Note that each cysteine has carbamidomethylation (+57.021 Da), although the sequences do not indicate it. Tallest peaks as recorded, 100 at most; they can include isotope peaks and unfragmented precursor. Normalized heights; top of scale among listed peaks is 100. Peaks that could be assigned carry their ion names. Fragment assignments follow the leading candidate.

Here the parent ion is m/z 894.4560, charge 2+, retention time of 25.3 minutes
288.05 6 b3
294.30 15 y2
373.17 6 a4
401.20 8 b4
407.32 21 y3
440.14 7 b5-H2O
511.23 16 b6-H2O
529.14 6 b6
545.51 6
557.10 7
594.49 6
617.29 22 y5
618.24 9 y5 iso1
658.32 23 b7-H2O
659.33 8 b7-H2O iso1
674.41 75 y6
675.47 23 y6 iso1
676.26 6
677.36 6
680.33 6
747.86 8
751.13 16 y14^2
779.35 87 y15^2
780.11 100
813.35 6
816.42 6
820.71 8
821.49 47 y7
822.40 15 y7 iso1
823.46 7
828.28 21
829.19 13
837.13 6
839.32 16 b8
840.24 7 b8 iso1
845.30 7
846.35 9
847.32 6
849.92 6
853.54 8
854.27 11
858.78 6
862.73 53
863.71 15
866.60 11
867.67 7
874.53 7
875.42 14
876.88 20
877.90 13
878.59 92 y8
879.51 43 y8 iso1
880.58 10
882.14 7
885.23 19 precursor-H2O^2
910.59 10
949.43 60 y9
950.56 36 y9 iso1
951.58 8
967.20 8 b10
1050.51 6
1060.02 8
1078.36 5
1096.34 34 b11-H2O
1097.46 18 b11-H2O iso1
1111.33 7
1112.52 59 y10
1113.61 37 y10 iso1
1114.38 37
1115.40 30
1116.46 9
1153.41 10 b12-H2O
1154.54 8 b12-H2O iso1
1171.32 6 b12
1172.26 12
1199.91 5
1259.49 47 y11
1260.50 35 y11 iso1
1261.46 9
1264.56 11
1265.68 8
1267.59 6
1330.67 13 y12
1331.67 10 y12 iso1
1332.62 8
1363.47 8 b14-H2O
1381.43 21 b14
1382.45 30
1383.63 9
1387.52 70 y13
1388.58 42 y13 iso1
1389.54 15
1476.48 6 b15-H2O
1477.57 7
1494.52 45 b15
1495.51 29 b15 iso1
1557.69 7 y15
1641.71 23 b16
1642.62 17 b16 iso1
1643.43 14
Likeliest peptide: TEGLGAM(ox)YAGFGPILFK
Probability: 99%
Modified residues: oxidation on M7
Molecular formula: C84H126N18O23S
Share of listed intensity explained: 65%
Bond coverage: 14 of 16
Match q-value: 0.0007
Protein match: Mitochondrial phosphate carrier protein (LEL_05755, A0A168G5X5)
Position in protein: 180-196
Order not fixed by the main ion series: T1-E2, P13-I14

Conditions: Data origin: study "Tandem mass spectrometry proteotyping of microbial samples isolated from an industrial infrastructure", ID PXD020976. Proteins were digested with trypsin. Measured on LTQ Orbitrap. MS2 resolution: low (0.5 m/z tolerance).